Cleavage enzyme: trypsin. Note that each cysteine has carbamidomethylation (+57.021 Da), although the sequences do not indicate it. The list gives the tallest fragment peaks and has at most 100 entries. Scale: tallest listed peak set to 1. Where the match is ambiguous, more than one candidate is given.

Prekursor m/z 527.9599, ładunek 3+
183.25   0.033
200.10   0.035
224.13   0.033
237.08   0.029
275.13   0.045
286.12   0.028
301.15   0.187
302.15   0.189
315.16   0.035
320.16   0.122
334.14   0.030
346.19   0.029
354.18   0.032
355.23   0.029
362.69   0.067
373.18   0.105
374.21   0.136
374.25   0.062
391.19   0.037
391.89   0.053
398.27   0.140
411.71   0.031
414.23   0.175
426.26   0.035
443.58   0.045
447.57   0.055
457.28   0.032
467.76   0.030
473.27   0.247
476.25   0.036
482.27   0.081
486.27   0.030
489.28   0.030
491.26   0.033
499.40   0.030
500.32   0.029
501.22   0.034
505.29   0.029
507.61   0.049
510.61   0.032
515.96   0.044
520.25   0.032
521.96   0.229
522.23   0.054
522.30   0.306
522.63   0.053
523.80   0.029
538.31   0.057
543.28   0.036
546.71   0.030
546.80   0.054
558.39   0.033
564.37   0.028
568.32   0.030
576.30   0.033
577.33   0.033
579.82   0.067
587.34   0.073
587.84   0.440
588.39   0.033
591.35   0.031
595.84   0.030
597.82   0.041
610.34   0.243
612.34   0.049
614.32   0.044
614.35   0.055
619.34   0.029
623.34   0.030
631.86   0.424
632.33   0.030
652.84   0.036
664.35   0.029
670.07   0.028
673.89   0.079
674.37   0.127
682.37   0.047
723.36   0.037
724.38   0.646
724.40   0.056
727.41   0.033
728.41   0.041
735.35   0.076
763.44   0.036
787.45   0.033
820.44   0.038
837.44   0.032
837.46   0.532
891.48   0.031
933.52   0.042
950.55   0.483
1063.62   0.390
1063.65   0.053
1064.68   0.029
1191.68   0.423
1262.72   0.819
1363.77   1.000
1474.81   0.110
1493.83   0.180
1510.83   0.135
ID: AFTAQIIINHVQAR, almost certain
Elemental formula: C71H116N22O19 | Mass error: -13.2 ppm | Matched intensity: 70% | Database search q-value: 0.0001 | Precursor neutral mass: 1580.858 Da | Residues whose order the peaks leave open: Q12-R14
Labelled peaks: 200.10 is int. AQ | 301.15 is int. TAQ | 302.15 is b3-H2O | 320.16 is b3 | 354.18 is y6-NH3++ | 355.23 is int. QII | 362.69 is y6++ | 373.18 is b4-H2O | 374.21 is y3 | 391.19 is b4 | 414.23 is int. TAQI | 473.27 is y4 | 521.96 is parent-H2O+++ | 523.80 is y9-NH3++ | 587.84 is y10-NH3++ | 595.84 is b11-H2O++ | 610.34 is y5 | 614.32 is b6-H2O | 631.86 is y11++ | 632.33 is b6 | 724.38 is y6 | 727.41 is b7-H2O | 820.44 is y7-NH3 | 837.46 is y7 | 933.52 is y8-NH3 | 950.55 is y8 | 1063.62 is y9 | 1191.68 is y10 | 1262.72 is y11 | 1363.77 is y12 | 1493.83 is y13-NH3 | 1510.83 is y13